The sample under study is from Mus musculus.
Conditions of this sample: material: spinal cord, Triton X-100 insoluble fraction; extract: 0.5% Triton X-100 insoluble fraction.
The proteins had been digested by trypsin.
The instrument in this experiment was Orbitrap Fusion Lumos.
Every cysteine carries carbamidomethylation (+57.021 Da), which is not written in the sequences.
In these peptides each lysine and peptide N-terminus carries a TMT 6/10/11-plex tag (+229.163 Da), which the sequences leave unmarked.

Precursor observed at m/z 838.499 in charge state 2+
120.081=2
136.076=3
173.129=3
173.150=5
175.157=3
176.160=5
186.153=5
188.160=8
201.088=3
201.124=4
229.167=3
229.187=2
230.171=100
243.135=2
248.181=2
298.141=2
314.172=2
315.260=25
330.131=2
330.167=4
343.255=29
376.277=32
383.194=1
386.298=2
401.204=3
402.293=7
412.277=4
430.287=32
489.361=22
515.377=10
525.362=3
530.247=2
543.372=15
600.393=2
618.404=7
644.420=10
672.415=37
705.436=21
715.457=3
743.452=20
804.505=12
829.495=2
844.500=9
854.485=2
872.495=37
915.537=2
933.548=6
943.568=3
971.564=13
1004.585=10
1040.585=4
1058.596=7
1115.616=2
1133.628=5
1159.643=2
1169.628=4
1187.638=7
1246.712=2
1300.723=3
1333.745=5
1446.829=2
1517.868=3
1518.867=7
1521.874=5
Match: LSLEAEVSELK 0.99
PTMs: only the fixed ones
Calculated monoisotopic mass: 1674.9809 Da
Explained intensity: 90%
Taxon: Mus musculus
Observed mass: 1674.983 Da
Interpreted peaks:
ion	m/z
whole tag	230.171
b6	872.495
b4	672.415
b2	430.287
y1	376.277
b1	343.255
a1	315.260
y2	489.361
y4	705.436
b5	743.452
b3	543.372
b7	971.564
y5	804.505
a3	515.377
a4	644.420
y7	1004.585
a6	844.500
b9	1187.638
y3	618.404
b8	1058.596
a2	402.293
y6	933.548
y8	1133.628
y10	1333.745
b2-H2O	412.277
internal-SL	201.124
b9-H2O	1169.628
internal-SLE	330.167
b8-H2O	1040.585
b3-H2O	525.362
internal-EA	201.088
internal-SLEA	401.204
a5	715.457
b10	1300.723
a7	943.568
internal-SL-CO	173.129
internal-EAE	330.131
y9	1246.712
y3-H2O	600.393
y6-H2O	915.537
prec-H2O^2+	829.495
b6-H2O	854.485
a9	1159.643
internal-LEA	314.172
y8-H2O	1115.616
internal-LE	243.135